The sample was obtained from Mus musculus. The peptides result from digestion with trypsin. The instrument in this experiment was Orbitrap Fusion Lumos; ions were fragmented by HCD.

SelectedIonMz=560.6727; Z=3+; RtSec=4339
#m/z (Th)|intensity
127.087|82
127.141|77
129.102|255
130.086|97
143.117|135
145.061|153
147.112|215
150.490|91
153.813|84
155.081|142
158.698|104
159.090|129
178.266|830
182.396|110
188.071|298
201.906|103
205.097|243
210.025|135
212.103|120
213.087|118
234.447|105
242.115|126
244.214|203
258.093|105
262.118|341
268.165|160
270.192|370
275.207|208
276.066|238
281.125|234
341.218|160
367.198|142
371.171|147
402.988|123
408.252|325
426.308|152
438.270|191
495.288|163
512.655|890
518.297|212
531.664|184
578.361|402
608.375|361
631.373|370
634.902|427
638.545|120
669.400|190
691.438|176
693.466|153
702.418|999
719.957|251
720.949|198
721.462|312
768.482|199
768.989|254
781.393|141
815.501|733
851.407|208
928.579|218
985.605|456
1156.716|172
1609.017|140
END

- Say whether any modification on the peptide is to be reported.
  Nope.

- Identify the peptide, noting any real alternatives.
  SGPGLIGLGIIALQDKK
Match confidence: high

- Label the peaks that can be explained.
  129.102 y1-H2O
130.086 y1-NH3
145.061 b2
147.112 y1
212.103 internal-GPG
242.115 b3
268.165 internal-PGL
275.207 y2
281.125 b4-H2O
341.218 internal-GLIG
408.252 y7++
438.270 internal-PGLIG
512.655 y15+++
518.297 y4
531.664 y16+++
578.361 y11++
631.373 y5
634.902 y12++
691.438 y13++
702.418 y6
719.957 y14++
768.482 y15++
768.989 y15++ 13C
815.501 y7
928.579 y8
985.605 y9